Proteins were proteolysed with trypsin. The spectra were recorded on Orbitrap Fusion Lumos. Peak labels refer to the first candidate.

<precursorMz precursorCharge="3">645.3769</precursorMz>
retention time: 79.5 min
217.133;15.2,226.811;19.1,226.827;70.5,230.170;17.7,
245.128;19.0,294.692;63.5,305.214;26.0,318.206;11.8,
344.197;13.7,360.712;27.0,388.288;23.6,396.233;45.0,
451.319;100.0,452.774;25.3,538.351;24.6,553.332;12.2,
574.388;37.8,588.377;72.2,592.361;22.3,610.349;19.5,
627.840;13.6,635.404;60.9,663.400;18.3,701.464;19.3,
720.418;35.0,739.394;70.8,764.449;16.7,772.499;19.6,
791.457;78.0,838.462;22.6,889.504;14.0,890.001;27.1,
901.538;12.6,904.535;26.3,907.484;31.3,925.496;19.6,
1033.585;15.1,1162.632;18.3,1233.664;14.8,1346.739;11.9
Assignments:
y1 +K(tmtpro)	451.319
y2 +H	588.377
y2 2+	294.692
y3 +L	701.464
y4 +A	772.499
y5 +E	901.538
b3 +(tmtpro)-STV	592.361
b4 +A	663.400
b5 +G	720.418
b6 +A	791.457
b7 +L	904.535
b8 +E	1033.585
b9 +E	1162.632
b10 +A	1233.664
b11 +L	1346.739
a4	635.404
intact tag	305.214
Proposed sequence: (tmtpro)-STVAGALEEALHK(tmtpro) (confidence 0.99)
Calculated mass: 1933.1130 Da | Precursor error: -2.1 ppm | Intensity explained: 51% | Cleavages seen: 10 of 12